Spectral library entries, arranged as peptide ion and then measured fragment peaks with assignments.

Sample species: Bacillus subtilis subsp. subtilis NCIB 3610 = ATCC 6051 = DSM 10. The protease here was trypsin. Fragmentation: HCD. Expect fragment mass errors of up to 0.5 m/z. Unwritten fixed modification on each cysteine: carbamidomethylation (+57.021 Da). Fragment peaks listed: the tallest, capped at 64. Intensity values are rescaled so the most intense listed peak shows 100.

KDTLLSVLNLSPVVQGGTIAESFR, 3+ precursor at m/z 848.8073
228.11 25
244.14 8 b2
284.12 12
285.13 8
296.23 17
297.21 8
327.19 9
341.18 10
369.16 10
383.23 8
409.11 13 y3
410.18 11
412.15 8 y7++
424.23 17
428.16 9
440.19 8 b4-H2O
458.27 8 b4
482.15 18
510.12 21
511.18 21
524.38 16
526.99 18
538.14 13 y4
549.36 12 b10++
571.30 24 b5
584.16 13
609.24 37 y5
610.31 10 y5 M+1
623.24 17
624.19 10
632.36 9 y12++ or b12-H2O++
641.49 17 b12++
658.37 10 b6
681.03 36 y13++
691.21 9
722.23 17 y6
724.25 10 y14++
727.31 8
739.35 10 b7-H2O
757.48 30 b7
823.18 12
839.79 10
870.44 17 b8
880.36 33 y8
881.44 9 y8 M+1
919.38 8 y9-H2O
937.42 100 y9
938.60 41 y9 M+1
984.49 24 b9
985.53 12 b9 M+1
1047.45 11 y10-H2O
1048.42 12 y10-NH3
1065.51 64 y10
1066.51 22 y10 M+1
1073.51 8
1074.48 9
1097.65 16 b10
1164.52 31 y11
1165.55 10 y11 M+1
1166.59 20 b11-H2O
1167.59 19
1184.63 31 b11
1185.64 15
1186.59 8
Assignment confidence: very high, 99%